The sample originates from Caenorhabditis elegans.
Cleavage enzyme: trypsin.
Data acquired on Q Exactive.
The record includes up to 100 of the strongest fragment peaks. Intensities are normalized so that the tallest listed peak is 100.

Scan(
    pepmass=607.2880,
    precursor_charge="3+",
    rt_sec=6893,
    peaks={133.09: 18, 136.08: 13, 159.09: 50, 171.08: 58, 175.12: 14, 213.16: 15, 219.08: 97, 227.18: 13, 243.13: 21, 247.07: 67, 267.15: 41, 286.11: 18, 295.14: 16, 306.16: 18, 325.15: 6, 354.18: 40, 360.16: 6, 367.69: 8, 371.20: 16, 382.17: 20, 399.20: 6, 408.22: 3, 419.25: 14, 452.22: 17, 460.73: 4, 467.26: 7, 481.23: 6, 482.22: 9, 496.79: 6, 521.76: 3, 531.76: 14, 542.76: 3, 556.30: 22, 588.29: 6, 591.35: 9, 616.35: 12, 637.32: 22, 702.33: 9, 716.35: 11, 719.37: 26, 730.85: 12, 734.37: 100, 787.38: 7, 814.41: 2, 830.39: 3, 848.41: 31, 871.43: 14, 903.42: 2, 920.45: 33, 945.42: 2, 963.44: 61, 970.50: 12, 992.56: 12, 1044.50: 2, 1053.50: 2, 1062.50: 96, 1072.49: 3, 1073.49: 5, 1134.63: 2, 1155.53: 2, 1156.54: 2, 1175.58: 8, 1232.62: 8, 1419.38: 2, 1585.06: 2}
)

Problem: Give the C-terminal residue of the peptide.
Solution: Arginine (R)

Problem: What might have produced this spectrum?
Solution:
1. DMLGGNGIVDEYHIMR	0.99

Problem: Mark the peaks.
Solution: 219.08 a2 | 1062.50 y8 | 247.07 b2 | 963.44 y7 | 848.41 y6 | 719.37 y5 | 556.30 y4 | 306.16 y2 | 286.11 int GGNG | 213.16 int IV | 419.25 y3 | 531.76 y8(2+) | 175.12 y1 | 136.08 imm. Y | 730.85 y13(2+) | 702.33 y12(2+) | 482.22 y7(2+) | 1232.62 y10 | 1175.58 y9 | 787.38 y14(2+) | 360.16 b3 | 830.39 y6-18 | 1044.50 y8-18 | 945.42 y7-18